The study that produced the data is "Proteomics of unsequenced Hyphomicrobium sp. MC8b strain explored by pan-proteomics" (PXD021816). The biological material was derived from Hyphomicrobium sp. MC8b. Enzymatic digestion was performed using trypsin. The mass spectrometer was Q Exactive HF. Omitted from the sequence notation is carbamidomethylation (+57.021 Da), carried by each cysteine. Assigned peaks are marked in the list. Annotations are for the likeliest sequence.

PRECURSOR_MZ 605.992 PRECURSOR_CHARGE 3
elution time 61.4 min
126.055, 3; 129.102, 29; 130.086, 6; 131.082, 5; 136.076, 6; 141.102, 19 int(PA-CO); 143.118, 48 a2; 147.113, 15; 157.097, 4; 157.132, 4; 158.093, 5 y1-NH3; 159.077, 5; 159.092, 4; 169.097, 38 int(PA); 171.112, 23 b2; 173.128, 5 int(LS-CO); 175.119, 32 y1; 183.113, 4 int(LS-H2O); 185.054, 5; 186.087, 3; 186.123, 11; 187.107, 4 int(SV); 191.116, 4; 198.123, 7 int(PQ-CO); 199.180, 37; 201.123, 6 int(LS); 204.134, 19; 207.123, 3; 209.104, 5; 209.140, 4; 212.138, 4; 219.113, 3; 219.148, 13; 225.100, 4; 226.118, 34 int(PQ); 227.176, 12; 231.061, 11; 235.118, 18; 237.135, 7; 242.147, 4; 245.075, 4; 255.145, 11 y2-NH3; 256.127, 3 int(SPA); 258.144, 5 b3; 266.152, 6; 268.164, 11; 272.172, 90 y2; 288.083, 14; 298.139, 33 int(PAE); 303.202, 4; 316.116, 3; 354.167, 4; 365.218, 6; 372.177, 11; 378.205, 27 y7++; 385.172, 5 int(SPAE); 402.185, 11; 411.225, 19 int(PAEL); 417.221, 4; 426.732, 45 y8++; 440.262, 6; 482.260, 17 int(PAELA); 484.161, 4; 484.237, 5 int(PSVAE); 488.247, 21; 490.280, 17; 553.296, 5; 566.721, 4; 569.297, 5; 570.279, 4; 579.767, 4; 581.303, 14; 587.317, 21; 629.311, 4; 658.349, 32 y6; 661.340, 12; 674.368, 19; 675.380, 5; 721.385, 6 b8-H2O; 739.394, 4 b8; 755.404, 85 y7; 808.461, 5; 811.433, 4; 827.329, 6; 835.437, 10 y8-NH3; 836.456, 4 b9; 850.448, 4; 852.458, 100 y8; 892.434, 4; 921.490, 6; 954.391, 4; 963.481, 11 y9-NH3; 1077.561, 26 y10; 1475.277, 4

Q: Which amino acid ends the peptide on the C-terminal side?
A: Arginine (R)

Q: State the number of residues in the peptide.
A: Its length is 18 residues.

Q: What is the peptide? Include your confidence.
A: GLSPAELAPQPPSVAEPR
Probability: 99%
Other contenders: none found

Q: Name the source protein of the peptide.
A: Acetyl-CoA C-acetyltransferase (SAMN04488557_4120, A0A1I7NWQ4, Hyphomicrobium facile), residues 155 to 172.

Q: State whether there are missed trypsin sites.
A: No site was missed.